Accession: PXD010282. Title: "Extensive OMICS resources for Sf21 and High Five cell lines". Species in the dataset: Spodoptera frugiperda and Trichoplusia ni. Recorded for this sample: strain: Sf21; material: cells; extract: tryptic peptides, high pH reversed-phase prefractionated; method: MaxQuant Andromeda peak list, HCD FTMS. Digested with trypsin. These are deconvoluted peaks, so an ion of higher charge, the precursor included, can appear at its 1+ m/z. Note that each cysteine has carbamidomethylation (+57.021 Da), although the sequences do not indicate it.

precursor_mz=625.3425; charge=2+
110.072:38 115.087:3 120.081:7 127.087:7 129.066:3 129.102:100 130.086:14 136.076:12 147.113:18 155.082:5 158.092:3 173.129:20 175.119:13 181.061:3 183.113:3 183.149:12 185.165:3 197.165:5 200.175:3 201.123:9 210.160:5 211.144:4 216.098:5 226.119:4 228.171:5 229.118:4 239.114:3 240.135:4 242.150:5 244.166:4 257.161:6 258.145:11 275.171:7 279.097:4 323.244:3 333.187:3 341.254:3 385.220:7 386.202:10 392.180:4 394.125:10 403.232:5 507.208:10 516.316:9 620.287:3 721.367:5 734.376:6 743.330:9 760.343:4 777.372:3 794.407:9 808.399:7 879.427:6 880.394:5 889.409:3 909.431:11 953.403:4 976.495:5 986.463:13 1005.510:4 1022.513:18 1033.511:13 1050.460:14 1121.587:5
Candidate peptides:
#1 KVIDYDLQQK, firm, 99%
Mods: none
Theoretical neutral mass: 1248.6714 Da
Precursor mass error: -0.8 ppm
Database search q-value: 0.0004
Precursor neutral mass: 1248.670 Da
Cleavage: one end was not made by the enzyme
Ion assignments: y_1 at 147.113 | y_2 at 275.171 | y_3 at 403.232 | y_4 at 516.316 | y_6 at 794.407 | y_7 at 909.431 | y_8 at 1022.513 | y_9 at 1121.587 | b_2 at 228.171 | b_3 at 341.254 | b_6 at 734.376 | y_1-H2O at 129.102 | y_1-NH3 at 130.086 | y_2-H2O at 257.161 | y_2-NH3 at 258.145 | y_3-H2O at 385.220 | y_3-NH3 at 386.202 | y_6-NH3 at 777.372 | b_2-H2O at 210.160 | b_2-NH3 at 211.144 | b_3-H2O at 323.244 | a_2 at 200.175 | internal-IDY at 392.180 | internal-DYD at 394.125 | internal-IDYD at 507.208 | immonium Y at 136.076